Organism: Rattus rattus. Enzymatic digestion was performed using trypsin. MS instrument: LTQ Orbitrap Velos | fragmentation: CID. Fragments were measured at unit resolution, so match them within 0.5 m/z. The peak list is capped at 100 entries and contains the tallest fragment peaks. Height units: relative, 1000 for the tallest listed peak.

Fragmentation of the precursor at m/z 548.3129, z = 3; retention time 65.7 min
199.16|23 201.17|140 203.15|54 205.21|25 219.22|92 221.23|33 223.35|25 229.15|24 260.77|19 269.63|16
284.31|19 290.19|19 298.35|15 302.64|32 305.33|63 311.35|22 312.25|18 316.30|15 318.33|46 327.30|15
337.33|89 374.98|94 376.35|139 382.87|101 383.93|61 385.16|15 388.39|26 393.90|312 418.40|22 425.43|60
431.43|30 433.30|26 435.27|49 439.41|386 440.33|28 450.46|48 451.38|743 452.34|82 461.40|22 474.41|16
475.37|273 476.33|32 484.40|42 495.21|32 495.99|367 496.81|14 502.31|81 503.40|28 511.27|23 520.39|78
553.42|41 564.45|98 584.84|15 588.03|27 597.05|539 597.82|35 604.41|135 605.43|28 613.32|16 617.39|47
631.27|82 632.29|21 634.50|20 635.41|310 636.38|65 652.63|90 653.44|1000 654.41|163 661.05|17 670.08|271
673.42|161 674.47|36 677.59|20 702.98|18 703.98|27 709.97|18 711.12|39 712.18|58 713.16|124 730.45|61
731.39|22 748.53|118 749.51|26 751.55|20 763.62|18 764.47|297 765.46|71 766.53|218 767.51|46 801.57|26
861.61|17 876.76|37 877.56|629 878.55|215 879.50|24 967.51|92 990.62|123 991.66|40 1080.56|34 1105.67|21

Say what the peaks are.
451.38: y1 +K(itraq8); 653.44: y3 +DS; 766.53: y4 +L; 634.50: y8++; 376.35: b1 +(itraq8)-A; 475.37: b2 +V; 604.41: b3 +E; 764.47: b4 +C(cam); 382.87: b4++; 877.56: b5 +L; 439.41: b5++; 990.62: b6 +L; 495.99: b6++; 1105.67: b7 +D; 553.42: b7++; 597.05: b8++ +S; 635.41: y3-H2O; 748.53: y4-H2O; 374.98: y4-H2O++; 452.34: y1 isotope; 476.33: b2 isotope; 605.43: b3 isotope; 654.41: y3 isotope; 765.46: b4 isotope; 767.51: y4 isotope; 878.55: b5 isotope; 991.66: b6 isotope

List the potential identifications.
(itraq8)-AVEC(cam)LLDSK(itraq8), 99%

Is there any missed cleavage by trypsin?
Missed cleavages: none.

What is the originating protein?
Translocation protein SEC62 (Sec62, Q7TP42, Rattus norvegicus), residues 259 to 267.

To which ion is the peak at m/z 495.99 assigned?
The peak at m/z 495.99 is the ion b6++, which here means the first 6 residues (AVECLL), charge 2+.

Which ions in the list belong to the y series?
y1, y3, y4 and y8.